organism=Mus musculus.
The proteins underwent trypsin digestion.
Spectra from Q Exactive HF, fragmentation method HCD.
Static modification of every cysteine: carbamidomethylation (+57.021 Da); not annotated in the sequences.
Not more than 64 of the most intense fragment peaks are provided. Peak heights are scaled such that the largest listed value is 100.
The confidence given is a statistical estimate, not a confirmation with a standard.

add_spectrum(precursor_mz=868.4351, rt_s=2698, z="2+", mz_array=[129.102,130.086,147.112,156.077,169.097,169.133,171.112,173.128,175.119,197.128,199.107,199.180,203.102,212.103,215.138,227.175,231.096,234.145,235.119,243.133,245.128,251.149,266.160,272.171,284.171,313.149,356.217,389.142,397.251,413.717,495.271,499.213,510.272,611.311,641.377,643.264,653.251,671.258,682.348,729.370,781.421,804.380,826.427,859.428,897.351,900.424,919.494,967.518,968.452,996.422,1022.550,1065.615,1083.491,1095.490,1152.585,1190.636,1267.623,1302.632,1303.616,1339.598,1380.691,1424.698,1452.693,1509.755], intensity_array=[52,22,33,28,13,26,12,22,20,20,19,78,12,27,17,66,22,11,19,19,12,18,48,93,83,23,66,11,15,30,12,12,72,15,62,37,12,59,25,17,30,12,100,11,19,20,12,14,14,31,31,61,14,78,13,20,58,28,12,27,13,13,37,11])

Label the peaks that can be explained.
129.102 y1-H2O, 130.086 y1-NH3, 147.112 y1, 203.102 a2, 231.096 b2, 266.160 y2-H2O, 284.171 y2, 397.251 y3, 495.271 PFLH internal, 641.377 y5, 643.264 a6, 653.251 b6-H2O, 671.258 b6, 859.428 precursor-H2O++, 897.351 b8, 996.422 b9, 1065.615 y9, 1095.490 b10, 1339.598 b12, 1424.698 a13, 1452.693 b13

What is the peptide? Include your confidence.
TETSDHPEVVPFLHK
Est. probability: 99%

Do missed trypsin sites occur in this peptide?
Count: 0.

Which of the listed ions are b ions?
b2, b6, b8, b9, b10, b12 and b13.